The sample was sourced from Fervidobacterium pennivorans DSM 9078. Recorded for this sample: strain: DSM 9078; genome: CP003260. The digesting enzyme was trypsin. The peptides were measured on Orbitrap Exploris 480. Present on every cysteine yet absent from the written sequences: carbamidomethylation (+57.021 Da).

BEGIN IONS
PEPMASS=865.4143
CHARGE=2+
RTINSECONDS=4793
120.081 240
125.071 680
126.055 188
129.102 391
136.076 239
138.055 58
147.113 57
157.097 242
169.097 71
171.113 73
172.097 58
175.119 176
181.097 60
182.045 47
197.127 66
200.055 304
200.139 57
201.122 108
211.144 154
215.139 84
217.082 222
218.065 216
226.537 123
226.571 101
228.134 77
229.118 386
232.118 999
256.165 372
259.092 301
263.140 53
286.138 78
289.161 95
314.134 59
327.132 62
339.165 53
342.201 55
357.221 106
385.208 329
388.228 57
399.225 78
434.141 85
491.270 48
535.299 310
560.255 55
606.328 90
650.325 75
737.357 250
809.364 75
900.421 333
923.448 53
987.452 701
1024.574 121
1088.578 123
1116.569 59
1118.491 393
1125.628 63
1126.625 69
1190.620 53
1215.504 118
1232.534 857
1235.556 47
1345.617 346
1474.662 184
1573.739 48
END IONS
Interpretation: GVVEINMSYSDFVNR - secure
Mods: none; Precursor mass error: -0.0 ppm; Bonds covered: 13 of 14; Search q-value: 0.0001; Source protein: ATP-dependent zinc metalloprotease FtsH (ftsH, H9UAJ7); Location: 30-44; Taxon: Fervidobacterium pennivorans; Measured neutral mass: 1728.814 Da
Peak identities: 120.081 = imm(F); 129.102 = a_2; 136.076 = imm(Y); 157.097 = b_2; 175.119 = y_1; 200.139 = internal IN-CO; 201.122 = internal VE-CO; 228.134 = internal IN; 229.118 = internal VE; 256.165 = b_3; 289.161 = y_2; 342.201 = internal VEI; 385.208 = b_4; 388.228 = y_3; 535.299 = y_4; 650.325 = y_5; 737.357 = y_6; 900.421 = y_7; 987.452 = y_8; 1118.491 = y_9; 1215.504 = y_10-NH3; 1232.534 = y_10; 1345.617 = y_11; 1474.662 = y_12; 1573.739 = y_13